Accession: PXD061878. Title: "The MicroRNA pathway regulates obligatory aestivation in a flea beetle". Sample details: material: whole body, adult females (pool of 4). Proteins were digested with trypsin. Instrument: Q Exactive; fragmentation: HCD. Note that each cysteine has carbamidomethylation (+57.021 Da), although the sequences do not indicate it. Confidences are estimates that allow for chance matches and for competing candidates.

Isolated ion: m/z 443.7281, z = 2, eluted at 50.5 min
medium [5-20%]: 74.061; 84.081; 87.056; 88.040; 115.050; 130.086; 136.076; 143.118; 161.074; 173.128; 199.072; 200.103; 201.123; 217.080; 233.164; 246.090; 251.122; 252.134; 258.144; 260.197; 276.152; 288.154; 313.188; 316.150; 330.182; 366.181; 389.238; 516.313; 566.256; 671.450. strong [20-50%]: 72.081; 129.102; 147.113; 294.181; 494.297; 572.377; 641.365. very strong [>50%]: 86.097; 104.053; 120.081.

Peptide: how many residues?
8 amino acid residues.

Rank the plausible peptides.
- GGMFSIFK (confidence 99%)

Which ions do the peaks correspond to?
84.081 immonium K-NH3; 86.097 immonium L/I; 87.056 a_2+; 104.053 immonium M; 115.050 b_2+; 120.081 immonium F; 129.102 y_1-H2O+; 130.086 y_1-NH3+; 147.113 y_1+; 173.128 int(SI-CO); 201.123 int(SI); 246.090 b_3+; 294.181 y_2+; 494.297 y_4+; 641.365 y_5+

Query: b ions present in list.
b2 and b3.

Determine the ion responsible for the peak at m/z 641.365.
m/z 641.365 is labelled y_5+, which refers to the last 5 residues (FSIFK), charge 1+.